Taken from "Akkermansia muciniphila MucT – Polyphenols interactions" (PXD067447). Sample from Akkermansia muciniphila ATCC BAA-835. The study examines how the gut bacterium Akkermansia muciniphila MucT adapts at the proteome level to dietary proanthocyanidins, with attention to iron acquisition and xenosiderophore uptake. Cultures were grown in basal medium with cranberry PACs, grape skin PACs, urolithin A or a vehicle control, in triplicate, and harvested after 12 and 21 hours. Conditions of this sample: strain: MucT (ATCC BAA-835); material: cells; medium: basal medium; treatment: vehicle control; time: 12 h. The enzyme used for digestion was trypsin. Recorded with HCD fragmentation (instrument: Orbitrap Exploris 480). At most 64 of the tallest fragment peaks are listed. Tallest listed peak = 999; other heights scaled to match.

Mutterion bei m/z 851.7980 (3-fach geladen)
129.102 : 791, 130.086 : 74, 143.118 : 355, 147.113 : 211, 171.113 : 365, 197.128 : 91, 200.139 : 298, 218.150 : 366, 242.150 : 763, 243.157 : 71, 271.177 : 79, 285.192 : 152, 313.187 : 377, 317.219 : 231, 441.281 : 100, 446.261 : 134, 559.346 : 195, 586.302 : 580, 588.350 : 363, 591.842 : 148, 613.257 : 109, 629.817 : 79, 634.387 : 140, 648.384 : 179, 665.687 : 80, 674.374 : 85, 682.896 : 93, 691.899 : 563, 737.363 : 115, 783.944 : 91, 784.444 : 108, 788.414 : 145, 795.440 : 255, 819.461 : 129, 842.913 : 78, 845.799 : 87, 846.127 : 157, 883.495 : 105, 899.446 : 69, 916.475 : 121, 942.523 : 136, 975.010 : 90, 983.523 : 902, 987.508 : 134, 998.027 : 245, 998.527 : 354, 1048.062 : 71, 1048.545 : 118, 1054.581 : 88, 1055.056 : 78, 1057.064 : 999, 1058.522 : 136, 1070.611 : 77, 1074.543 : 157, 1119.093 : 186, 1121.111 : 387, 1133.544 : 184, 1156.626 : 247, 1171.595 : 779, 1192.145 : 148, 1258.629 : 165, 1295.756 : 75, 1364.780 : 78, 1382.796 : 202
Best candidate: GLAAKFPVRGANLSPSAQNDLEVAK 0.99
Modifications: none | Molecular formula: C112H185N33O35
Annotation: {"y20++": 1057.064, "y19++": 983.523, "y1-H2O": 129.102, "y11": 1171.595, "b3": 242.150, "y11++": 586.302, "b14++": 691.899, "y21++": 1121.111, "b4": 313.187, "y2": 218.150, "b2": 171.113, "b6": 588.350, "a2": 143.118, "b20++ M+1": 998.527, "y2-H2O": 200.139, "y22++": 1156.626, "b20++": 998.027, "y3": 317.219, "y1": 147.113, "b14": 1382.796, "y5": 559.346, "b22++": 1119.093, "b13++": 648.384, "y12": 1258.629, "y10": 1074.543, "precursor-NH3+++": 846.127, "a4": 285.192, "b12++": 591.842, "y23++": 1192.145, "y7": 788.414, "y9": 987.508, "y4": 446.261, "b17++": 819.461, "y8": 916.475, "y20-NH3++": 1048.545, "int PSAQND": 613.257, "b16++ M+1": 784.444, "b18++": 883.495, "b5": 441.281, "b14-H2O++": 682.896, "b16++": 783.944, "int PV": 197.128, "y19-NH3++": 975.010, "precursor-H2O+++": 845.799, "y6": 674.374, "y12++": 629.817, "int AAK": 271.177, "b14-H2O": 1364.780, "b13": 1295.756, "y1-NH3": 130.086, "y20-H2O++": 1048.062, "y8-NH3": 899.446}